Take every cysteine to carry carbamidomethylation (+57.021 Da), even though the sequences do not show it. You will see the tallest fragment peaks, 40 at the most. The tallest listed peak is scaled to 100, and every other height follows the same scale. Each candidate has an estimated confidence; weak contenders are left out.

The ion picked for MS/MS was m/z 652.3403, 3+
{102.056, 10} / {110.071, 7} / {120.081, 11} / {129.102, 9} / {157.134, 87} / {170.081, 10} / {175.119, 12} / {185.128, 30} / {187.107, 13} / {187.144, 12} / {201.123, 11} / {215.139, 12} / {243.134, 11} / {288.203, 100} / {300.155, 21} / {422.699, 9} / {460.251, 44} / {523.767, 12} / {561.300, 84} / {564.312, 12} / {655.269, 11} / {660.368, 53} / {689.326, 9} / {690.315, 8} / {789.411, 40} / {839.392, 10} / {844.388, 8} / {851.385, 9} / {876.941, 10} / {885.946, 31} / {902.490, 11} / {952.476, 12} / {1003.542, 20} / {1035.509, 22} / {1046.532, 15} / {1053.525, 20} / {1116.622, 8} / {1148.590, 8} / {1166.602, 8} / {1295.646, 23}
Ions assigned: y1+ +R at 175.119; y2+ +L at 288.203; y4+ +GD at 460.251; y5+ +T at 561.300; y6+ +V at 660.368; y7+ +E at 789.411; y8+ +L at 902.490; y9+ +T at 1003.542; y10+ +I at 1116.622; y16++ at 885.946; b2+ +AI at 185.128; b3+ +D at 300.155; b8+ at 839.392; b9+ +I at 952.476; b10+ +T at 1053.525; b11+ +L at 1166.602; b12+ +E at 1295.646; y16-H2O++ at 876.941; b10-H2O+ at 1035.509; b11-H2O+ at 1148.590; a2+ at 157.134; internal-VS at 187.107; internal-TI-CO at 187.144; internal-VT at 201.123; internal-TI at 215.139; internal-LE at 243.134; imm(E) at 102.056; imm(H) at 110.071
Plausible peptides:
* AIDVSDHTITLEVTGDLR 99%
Modified residues: none
Chemical formula: C83H139N23O31
Matched intensity: 86%
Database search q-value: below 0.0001
Measured neutral mass: 1953.999 Da

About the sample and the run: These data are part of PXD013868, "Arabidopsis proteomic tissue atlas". Sample from Arabidopsis thaliana. Experimental condition: strain: Columbia-0; genotype: wild type. Peptides were produced with trypsin as the protease. Instrument and fragmentation method: Q Exactive HF, HCD.